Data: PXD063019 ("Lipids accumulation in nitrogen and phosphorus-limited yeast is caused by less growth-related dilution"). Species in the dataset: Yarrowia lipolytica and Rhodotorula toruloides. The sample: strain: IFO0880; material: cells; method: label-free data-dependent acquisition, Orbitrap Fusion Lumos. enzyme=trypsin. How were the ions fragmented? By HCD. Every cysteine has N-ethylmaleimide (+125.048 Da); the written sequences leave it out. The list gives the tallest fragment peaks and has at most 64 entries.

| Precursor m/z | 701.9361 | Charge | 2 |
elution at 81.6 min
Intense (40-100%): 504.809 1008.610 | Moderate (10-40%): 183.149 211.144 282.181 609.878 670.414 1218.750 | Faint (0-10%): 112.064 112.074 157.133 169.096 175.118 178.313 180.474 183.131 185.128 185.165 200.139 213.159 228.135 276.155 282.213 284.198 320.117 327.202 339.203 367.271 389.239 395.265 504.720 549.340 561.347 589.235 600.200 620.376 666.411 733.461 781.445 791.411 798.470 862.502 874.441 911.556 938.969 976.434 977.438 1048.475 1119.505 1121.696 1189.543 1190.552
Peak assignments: y2 +EK at 276.16 | y3 +I at 389.24 | y6 +PAI at 670.41 | y7 +Q at 798.47 | y8 +L at 911.56 | y9 +P at 1008.61 | y9++ at 504.81 | y10 +I at 1121.70 | y10++ at 561.35 | y11 +P at 1218.75 | y11++ at 609.88 | y12++ +L at 666.41 | b2 +AL at 185.13 | b3 +P at 282.18 | b4 +I at 395.27 | b7 +PLQ at 733.46 | y6-NH3++ at 327.20 | y7-NH3 at 781.45 | a2 at 157.13 | a4 at 367.27 | internal PA at 169.10 | internal LP-CO at 183.15 | internal LP at 211.14 | internal PLQ at 339.20 | internal PIPLQ at 549.34 | internal PLQPAI at 620.38
Possible identities: {"ALPIPLQPAIIEK": "99%"}
Modified residues: none
Formula: C67H115N15O17
Calculated mass: 1401.8595 Da
Share of listed intensity explained: 88%
Backbone bonds with an ion: 9 of 12
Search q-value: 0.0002
Observed mass: 1401.858 Da
Order not shown by the fragments: P8-I10, E12-K13